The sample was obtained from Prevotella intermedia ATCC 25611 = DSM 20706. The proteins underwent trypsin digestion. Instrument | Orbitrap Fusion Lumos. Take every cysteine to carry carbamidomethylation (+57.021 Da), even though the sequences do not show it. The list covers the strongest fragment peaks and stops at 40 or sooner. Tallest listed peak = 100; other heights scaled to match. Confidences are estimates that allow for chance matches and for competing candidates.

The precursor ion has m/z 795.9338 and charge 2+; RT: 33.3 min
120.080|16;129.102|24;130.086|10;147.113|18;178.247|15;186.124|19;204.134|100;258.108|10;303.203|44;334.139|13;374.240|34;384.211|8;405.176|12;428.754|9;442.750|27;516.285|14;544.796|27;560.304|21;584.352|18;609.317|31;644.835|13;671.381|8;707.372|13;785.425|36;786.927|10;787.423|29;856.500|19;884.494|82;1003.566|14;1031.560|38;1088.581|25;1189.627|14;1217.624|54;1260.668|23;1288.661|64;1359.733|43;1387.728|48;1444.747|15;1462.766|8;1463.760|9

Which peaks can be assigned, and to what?
147.113 (y(1)+ +K), 204.134 (y(2)+ +G), 303.203 (y(3)+ +V), 374.240 (y(4)+ +A), 560.304 (y(6)+ +GE), 707.372 (y(7)+ +F), 584.352 (b(6)+), 671.381 (b(7)+ +S), 785.425 (b(8)+ +N), 884.494 (b(9)+ +V), 442.750 (b(9)++), 1031.560 (b(10)+ +F), 516.285 (b(10)++), 1088.581 (b(11)+ +G), 544.796 (b(11)++), 1217.624 (b(12)+ +E), 609.317 (b(12)++), 1288.661 (b(13)+ +A), 644.835 (b(13)++), 1387.728 (b(14)+ +V), 1444.747 (b(15)+ +G), 129.102 (y(1)-H2O+), 130.086 (y(1)-NH3+), 186.124 (y(2)-H2O+), 1189.627 (y(12)-H2O+), 384.211 (b(8)-H2O++), 856.500 (a(9)+), 1003.566 (a(10)+), 1260.668 (a(13)+), 1359.733 (a(14)+), 786.927 (p-H2O++), 787.423 (p-NH3++), 258.108 (internal-GEA), 334.139 (internal-FGE), 405.176 (internal-FGEA), 120.080 (immonium F)

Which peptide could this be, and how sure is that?
RAVGTVSNVFGEAVGK
Estimated probability: 99%
Close rivals: none

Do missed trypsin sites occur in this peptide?
Yes, 1: after R1.

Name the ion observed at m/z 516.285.
The ion b(10)++ accounts for m/z 516.285: the first 10 residues (RAVGTVSNVF), charge 2+.

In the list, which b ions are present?
b6, b7, b8, b9, b10, b11, b12, b13, b14 and b15.

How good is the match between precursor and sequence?
The theoretical value, m/z 795.9336, yields a relative error of +0.3 ppm.